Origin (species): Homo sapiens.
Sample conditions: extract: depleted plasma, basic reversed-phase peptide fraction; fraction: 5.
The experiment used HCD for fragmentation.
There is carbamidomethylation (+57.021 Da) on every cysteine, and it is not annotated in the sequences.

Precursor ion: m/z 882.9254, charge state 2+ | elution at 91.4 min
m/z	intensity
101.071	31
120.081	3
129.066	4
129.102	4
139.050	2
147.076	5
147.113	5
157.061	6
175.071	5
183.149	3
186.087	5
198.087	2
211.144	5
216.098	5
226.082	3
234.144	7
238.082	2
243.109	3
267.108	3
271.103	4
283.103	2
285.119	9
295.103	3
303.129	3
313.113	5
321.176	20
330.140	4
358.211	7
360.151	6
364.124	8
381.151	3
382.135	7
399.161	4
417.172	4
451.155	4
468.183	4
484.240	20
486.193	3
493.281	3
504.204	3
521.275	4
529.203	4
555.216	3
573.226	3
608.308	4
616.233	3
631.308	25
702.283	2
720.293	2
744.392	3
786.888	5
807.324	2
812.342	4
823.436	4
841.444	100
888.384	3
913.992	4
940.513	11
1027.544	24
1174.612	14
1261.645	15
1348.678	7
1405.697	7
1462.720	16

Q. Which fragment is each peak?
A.
* 101.071 = imm. Q
* 120.081 = imm. F
* 129.102 = y1-H2O
* 147.076 = a2
* 147.113 = y1
* 157.061 = b2-H2O
* 175.071 = b2
* 183.149 = int(PI-CO)
* 186.087 = int(QG)
* 198.087 = int(SQ-H2O)
* 211.144 = int(PI)
* 216.098 = int(SQ)
* 234.144 = y2
* 243.109 = int(QGG)
* 285.119 = b3-H2O
* 303.129 = b3
* 321.176 = y3
* 330.140 = int(SQGG)
* 358.211 = int(PIF)
* 360.151 = b4
* 399.161 = b5-H2O
* 417.172 = b5
* 484.240 = y4
* 486.193 = b6-H2O
* 504.204 = b6
* 521.275 = int(PIFY)
* 573.226 = b7-H2O
* 608.308 = int(PIFYS)
* 631.308 = y5
* 720.293 = b8-H2O
* 744.392 = y6
* 786.888 = y15-H2O++
* 807.324 = b9-H2O
* 823.436 = y7-H2O
* 841.444 = y7
* 940.513 = y8
* 1027.544 = y9
* 1174.612 = y10
* 1261.645 = y11
* 1348.678 = y12
* 1405.697 = y13
* 1462.720 = y14

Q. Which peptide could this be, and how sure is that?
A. SSQGGSSFSVPIFYSSK (prob. 99%)

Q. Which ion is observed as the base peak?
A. Identity of m/z 841.444: y7 - the last 7 residues (PIFYSSK), charge 1+.